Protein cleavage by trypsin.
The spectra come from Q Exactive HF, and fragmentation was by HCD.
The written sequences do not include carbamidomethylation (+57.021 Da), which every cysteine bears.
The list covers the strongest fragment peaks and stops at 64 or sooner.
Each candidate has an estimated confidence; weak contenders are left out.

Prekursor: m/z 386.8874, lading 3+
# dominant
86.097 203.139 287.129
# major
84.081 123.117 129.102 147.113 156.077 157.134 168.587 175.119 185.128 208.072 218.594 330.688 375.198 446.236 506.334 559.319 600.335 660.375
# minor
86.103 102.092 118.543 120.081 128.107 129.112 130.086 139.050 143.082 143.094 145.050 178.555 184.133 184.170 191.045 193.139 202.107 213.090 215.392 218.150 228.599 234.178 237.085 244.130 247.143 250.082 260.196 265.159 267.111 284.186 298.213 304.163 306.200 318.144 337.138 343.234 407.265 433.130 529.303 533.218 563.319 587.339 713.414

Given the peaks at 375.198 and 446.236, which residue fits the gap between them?
Between the peaks lies a gap of 71.038, matching alanine (A), for which the residue mass is 71.037.

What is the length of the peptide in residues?
Residues: 11.

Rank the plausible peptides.
KDITAALAAER
Estimated confidence: 99%
Alternative assignments: none found

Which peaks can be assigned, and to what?
mz,ion
84.081,imm(K-NH3)
86.097,imm(L/I)
129.112,imm(R)
175.119,y1
244.130,b2
304.163,y2
375.198,y3
446.236,y4
529.303,b5
559.319,y5
600.335,b6
713.414,b7

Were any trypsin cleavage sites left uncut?
The count is 1, after K1.

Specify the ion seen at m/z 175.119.
Assignment for m/z 175.119: y1, i.e. the last residue (R), charge 1+.